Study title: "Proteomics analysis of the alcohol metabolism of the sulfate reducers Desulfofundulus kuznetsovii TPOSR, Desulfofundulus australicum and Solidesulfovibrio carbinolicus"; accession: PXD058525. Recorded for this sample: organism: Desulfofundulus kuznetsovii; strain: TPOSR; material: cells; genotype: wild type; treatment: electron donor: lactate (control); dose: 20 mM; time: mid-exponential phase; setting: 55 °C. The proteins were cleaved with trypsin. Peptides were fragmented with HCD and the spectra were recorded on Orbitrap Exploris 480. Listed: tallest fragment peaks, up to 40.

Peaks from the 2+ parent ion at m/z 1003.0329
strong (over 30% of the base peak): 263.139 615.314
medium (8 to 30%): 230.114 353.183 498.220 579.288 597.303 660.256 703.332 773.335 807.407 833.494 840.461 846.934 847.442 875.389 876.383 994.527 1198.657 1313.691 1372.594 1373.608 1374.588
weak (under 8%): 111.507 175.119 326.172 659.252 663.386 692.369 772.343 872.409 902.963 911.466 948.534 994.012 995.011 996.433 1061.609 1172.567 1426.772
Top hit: ALQHEIDHLDGILFIDR 99%
Modifications: none
Mass error: +4.2 ppm
Intensity explained: 26%
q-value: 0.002
Neutral mass: 2004.051 Da
Peaks accounted for: 175.119 (y1), 579.288 (b5), 663.386 (y5), 692.369 (b6), 807.407 (b7), 833.494 (y7), 846.934 (y14^2), 847.442 (y14^2 M+1), 994.012 (prec-18^2), 994.527 (prec-17^2), 1061.609 (y9), 1172.567 (b10), 1198.657 (y10), 1313.691 (y11), 1426.772 (y12)